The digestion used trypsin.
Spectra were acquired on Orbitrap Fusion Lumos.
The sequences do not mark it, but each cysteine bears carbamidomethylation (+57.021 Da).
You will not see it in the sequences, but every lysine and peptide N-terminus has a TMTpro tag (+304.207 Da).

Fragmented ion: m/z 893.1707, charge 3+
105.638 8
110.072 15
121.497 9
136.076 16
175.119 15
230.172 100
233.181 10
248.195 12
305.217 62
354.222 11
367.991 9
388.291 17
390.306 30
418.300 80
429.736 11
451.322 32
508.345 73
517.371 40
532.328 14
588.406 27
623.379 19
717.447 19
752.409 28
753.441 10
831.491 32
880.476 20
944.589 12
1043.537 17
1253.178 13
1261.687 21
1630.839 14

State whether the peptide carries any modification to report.
Nope.

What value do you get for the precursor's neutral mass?
With 1.00728 as the proton mass, (m/z − 1.00728) × 3 = 2676.490 Da.

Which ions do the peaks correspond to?
b1 = 418.300; y2 = 508.345; whole tag = 305.217; b2 = 517.371; b5 = 831.491; y1 = 451.322; a1 = 390.306; y4 = 752.409; b3 = 588.406; y5 = 880.476; y3 = 623.379; b4 = 717.447; y6 = 1043.537; imm Y = 136.076; b6 = 944.589

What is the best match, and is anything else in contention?
LVAENLKEEYQEDGK [very strong]

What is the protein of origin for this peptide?
Anoctamin-10 (Ano10, Q8BH79), residues 642 to 656.

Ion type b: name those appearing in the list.
b1, b2, b3, b4, b5 and b6.

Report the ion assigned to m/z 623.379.
The signal at m/z 623.379 corresponds to y3, namely the last 3 residues (DGK), charge 1+.

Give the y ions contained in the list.
y1, y2, y3, y4, y5 and y6.